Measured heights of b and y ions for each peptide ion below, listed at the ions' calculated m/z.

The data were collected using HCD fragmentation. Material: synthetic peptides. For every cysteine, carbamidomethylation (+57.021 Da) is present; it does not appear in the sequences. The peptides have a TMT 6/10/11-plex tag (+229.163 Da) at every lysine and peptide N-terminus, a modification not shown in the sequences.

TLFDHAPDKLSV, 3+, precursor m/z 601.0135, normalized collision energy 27
205.118 1% (y2)
422.232 100% (b5²⁺)
444.274 36% (y6²⁺)
457.750 96% (b6²⁺)
479.792 15% (y7²⁺)
548.322 6% (y8²⁺)
563.790 5% (b8²⁺)
591.370 2% (b3)
675.460 4% (y4)
706.397 22% (b4)
790.487 2% (y5)
843.456 8% (b5)
887.540 53% (y6)
914.493 8% (b6)
958.577 6% (y7)

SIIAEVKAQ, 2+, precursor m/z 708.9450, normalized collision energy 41
147.076 4% (y1)
317.202 78% (b1)
430.286 83% (b2)
543.370 66% (b3)
575.371 40% (y3)
600.392 30% (b7²⁺)
614.407 53% (b4)
635.910 10% (b8²⁺)
674.440 27% (y4)
743.450 100% (b5)
803.482 17% (y5)
842.518 36% (b6)
874.520 28% (y6)
987.604 18% (y7)
1100.688 7% (y8)

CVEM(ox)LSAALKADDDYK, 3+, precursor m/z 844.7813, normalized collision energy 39
376.276 46% (y1)
390.201 66% (b1)
489.269 28% (b2)
539.339 100% (y2)
618.312 47% (b3)
654.366 42% (y3)
656.861 12% (y7²⁺)
713.403 11% (y8²⁺)
748.922 11% (y9²⁺)
765.347 6% (b4)
769.393 30% (y4)
784.440 19% (y10²⁺)
824.962 3% (b11²⁺)
827.956 13% (y11²⁺)
878.431 3% (b5)
882.475 3% (b12²⁺)
884.420 16% (y5)
939.989 4% (b13²⁺)
955.457 26% (y6)
997.502 5% (b14²⁺)
1312.715 5% (y7)
1425.799 2% (y8)

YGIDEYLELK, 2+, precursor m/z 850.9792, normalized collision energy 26
376.276 54% (y1)
393.234 25% (b1)
489.360 59% (y2)
563.339 24% (b3)
618.402 23% (y3)
678.366 100% (b4)
731.486 24% (y4)
807.409 24% (b5)
894.550 23% (y5)
970.472 23% (b6)
1023.592 85% (y6)
1083.556 17% (b7)
1138.619 21% (y7)
1212.599 44% (b8)
1308.725 16% (y9)

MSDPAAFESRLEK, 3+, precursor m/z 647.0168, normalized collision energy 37
361.211 8% (b1)
376.276 13% (y1)
431.271 29% (y5²⁺)
448.243 4% (b2)
495.793 1% (y6²⁺)
505.318 11% (y2)
563.270 64% (b3)
569.327 1% (y7²⁺)
604.845 2% (y8²⁺)
618.402 14% (y3)
660.322 2% (b4)
661.324 4% (b10²⁺)
688.890 100% (y10²⁺)
731.360 9% (b5)
746.404 2% (y11²⁺)
782.387 3% (b12²⁺)
789.920 6% (y12²⁺)
802.397 16% (b6)
861.536 1% (y5)
949.465 4% (b7)
990.578 1% (y6)
1078.508 5% (b8)
1376.774 2% (y10)

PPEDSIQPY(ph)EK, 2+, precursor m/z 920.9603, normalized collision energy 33
327.223 5% (b1)
376.276 51% (y1)
505.318 11% (y2)
553.318 18% (b3)
668.345 95% (b4)
748.348 3% (y3)
755.377 16% (b5)
845.401 100% (y4)
868.461 34% (b6)
996.520 62% (b7)
1086.543 4% (y6)
1173.575 26% (y7)
1288.602 4% (y8)
1465.645 4% (b10)
1514.698 10% (y10)

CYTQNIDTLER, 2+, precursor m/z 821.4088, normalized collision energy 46
175.119 100% (y1)
304.162 11% (y2)
390.201 82% (b1)
417.246 9% (y3)
518.293 53% (y4)
553.264 38% (b2)
633.320 5% (y5)
654.312 29% (b3)
746.404 2% (y6)
782.370 25% (b4)
860.447 3% (y7)
896.413 25% (b5)
1009.497 2% (b6)
1124.524 4% (b7)
1252.617 1% (y10)

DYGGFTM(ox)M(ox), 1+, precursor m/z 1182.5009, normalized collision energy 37
166.053 3% (y1)
313.089 3% (y2)
345.197 100% (b1)
414.136 1% (y3)
508.260 42% (b2)
565.282 45% (b3)
622.303 86% (b4)
769.372 66% (b5)
870.419 43% (b6)

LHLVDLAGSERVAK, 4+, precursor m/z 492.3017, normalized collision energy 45
240.660 20% (b2²⁺)
297.202 5% (b3²⁺)
343.254 69% (b1)
351.745 5% (y4²⁺)
376.276 13% (y1)
404.250 9% (b5²⁺)
447.313 20% (y2)
459.782 1% (y6²⁺)
480.313 100% (b2)
488.293 8% (y7²⁺)
523.811 13% (y8²⁺)
524.821 1% (b8²⁺)
546.381 12% (y3)
580.353 13% (y9²⁺)
593.397 11% (b3)
637.867 11% (y10²⁺)
687.401 3% (y11²⁺)
807.493 4% (b5)
975.578 1% (y7)
1046.616 1% (y8)